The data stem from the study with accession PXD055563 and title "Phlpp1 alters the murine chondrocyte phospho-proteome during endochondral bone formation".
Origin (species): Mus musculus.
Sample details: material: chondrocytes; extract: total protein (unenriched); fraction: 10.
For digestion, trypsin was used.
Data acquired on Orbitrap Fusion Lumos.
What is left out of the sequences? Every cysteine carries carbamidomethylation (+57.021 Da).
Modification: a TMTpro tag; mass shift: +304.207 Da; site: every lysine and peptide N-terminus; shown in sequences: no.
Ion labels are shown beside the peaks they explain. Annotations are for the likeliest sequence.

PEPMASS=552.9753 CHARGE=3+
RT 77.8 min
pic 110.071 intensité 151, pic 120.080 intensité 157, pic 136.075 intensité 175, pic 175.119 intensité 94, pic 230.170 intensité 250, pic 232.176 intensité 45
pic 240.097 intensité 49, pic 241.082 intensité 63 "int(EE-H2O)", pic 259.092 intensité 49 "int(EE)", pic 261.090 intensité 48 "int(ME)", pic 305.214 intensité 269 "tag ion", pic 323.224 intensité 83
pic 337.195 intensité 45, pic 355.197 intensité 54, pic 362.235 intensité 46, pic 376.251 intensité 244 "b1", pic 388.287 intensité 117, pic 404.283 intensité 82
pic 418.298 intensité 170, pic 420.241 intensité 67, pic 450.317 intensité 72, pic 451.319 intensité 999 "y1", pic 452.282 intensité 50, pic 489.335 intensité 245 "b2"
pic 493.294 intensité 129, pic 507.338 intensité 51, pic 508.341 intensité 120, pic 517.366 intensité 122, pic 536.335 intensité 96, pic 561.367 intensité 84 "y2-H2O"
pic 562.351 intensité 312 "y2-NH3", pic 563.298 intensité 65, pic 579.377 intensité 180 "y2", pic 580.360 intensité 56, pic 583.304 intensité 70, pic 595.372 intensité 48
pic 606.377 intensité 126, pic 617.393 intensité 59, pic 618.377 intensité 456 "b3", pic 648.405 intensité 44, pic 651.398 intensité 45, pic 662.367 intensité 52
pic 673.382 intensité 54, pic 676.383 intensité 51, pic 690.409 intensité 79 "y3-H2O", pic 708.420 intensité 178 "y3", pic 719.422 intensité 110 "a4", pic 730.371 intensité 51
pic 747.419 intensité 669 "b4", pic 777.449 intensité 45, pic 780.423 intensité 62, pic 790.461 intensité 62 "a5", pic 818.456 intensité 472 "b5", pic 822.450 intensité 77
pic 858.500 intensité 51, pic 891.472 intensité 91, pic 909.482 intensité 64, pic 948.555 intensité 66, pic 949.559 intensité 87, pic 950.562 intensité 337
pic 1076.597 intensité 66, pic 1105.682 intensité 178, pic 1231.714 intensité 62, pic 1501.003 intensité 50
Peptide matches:
- ALEEAMEQK [99%]
PTMs: only the fixed ones; Molecular formula: C59[13C]14H123N13[15N]4O23S; Monoisotopic mass: 1655.9050 Da; Matched intensity: 52%; Bonds covered: 8 of 8; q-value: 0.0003; Taxon: Mus musculus; Observed mass: 1655.904 Da; Residues the ladder does not order: none